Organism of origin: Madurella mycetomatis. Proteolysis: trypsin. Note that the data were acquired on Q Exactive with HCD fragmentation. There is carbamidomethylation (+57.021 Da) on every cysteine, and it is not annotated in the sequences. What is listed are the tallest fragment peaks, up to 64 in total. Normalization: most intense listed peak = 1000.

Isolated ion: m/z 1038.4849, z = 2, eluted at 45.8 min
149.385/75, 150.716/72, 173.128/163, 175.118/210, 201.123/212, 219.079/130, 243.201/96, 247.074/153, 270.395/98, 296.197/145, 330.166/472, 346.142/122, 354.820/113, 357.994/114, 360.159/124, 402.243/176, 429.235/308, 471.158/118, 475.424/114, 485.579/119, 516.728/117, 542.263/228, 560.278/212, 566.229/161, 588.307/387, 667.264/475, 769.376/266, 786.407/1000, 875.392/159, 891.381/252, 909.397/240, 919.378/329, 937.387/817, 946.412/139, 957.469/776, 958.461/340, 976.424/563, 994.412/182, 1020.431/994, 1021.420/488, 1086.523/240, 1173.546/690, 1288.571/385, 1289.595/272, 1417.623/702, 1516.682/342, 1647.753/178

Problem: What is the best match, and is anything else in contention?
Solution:
1. VTLDMVEDSEGNPTGEVQR	99%

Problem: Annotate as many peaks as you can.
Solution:
y1 175.118
y3 402.243
y5 588.307
y7 786.407
y9 957.469
y10 1086.523
y11 1173.546
y12 1288.571
y13 1417.623
y14 1516.682
b2 201.123
b4 429.235
b5 560.278
y7-NH3 769.376
b3-H2O 296.197
b5-H2O 542.263
a2 173.128
DM-CO internal 219.079
DM internal 247.074
TLD internal 330.166
DMV internal 346.142
LDM internal 360.159

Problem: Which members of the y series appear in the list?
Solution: y1, y3, y5, y7, y9, y10, y11, y12, y13 and y14.

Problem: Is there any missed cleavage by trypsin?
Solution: The peptide contains none.

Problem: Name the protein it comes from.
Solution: Pre-mRNA-splicing factor RSE1 (MMYC01_207058, A0A175VYQ0), residues 321 to 339.